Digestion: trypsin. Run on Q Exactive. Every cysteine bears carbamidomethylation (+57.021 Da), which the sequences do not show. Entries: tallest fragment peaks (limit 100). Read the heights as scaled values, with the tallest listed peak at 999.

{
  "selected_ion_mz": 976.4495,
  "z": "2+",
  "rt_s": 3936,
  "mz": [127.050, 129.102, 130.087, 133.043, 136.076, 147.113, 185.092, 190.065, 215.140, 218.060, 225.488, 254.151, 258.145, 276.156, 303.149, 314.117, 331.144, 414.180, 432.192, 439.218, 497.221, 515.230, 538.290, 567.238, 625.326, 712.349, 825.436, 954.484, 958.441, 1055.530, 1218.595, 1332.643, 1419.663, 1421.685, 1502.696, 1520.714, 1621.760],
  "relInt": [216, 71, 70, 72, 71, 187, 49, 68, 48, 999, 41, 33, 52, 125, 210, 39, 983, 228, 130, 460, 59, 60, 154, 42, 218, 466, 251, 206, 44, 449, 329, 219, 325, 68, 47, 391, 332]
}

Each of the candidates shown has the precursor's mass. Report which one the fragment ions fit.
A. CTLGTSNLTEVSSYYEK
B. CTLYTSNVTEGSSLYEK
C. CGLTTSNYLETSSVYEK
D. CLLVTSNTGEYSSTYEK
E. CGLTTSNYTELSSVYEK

Select E (CGLTTSNYTELSSVYEK).

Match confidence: high, 99%
Matched peaks: 129.102 -> y1-H2O, 130.087 -> y1-NH3, 133.043 -> a1, 136.076 -> imm Y, 147.113 -> y1, 190.065 -> a2, 215.140 -> int LT, 218.060 -> b2, 258.145 -> y2-H2O, 276.156 -> y2, 303.149 -> a3, 331.144 -> b3, 414.180 -> b4-H2O, 432.192 -> b4, 439.218 -> y3, 515.230 -> b5-H2O, 538.290 -> y4, 625.326 -> y5, 712.349 -> y6, 825.436 -> y7, 954.484 -> y8, 1055.530 -> y9, 1218.595 -> y10, 1332.643 -> y11, 1419.663 -> y12, 1502.696 -> y13-H2O, 1520.714 -> y13, 1621.760 -> y14